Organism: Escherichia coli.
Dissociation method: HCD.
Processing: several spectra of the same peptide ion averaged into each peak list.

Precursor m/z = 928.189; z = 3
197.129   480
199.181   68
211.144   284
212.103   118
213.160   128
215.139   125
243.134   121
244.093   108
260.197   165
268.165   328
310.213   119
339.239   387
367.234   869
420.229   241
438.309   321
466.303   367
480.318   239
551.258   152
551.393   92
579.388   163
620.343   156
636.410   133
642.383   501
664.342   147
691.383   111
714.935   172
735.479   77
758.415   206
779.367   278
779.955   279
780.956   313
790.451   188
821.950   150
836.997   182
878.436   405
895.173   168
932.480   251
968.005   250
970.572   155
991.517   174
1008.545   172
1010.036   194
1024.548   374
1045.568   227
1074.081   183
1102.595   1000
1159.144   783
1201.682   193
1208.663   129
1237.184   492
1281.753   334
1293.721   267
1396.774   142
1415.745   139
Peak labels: 197.129: b2 | 211.144: internal PL | 212.103: internal PN | 213.160: internal VI | 260.197: y2 | 268.165: internal PLG | 310.213: b3 | 339.239: a4 | 367.234: b4 | 420.229: y3 | 438.309: a5 | 466.303: b5 | 480.318: internal PLGVI | 551.393: a6 | 579.388: b6 | 620.343: y5 | 636.410: b7 | 691.383: y6 | 735.479: b8 | 780.956: b15-H2O++ | 790.451: y7 | 821.950: y15++ | 895.173: y25+++ | 968.005: y17++ | 1024.548: y18++ | 1074.081: y19++ | 1102.595: y20++ | 1159.144: y21++ | 1208.663: y22++ | 1237.184: y23++ | 1293.721: y24++ | 1415.745: y13
Likeliest peptide: VPLGVIGVIYEARPNVTVDVASLC[Carbamidomethyl]LK - 99%
Mods: carbamidomethylation on C24; Chemical formula: C126H212N32O36S; Share of listed intensity explained: 67%; Order not shown by the fragments: Y10-E11, A12-R13, P14-D19, S22-L23, L25-K26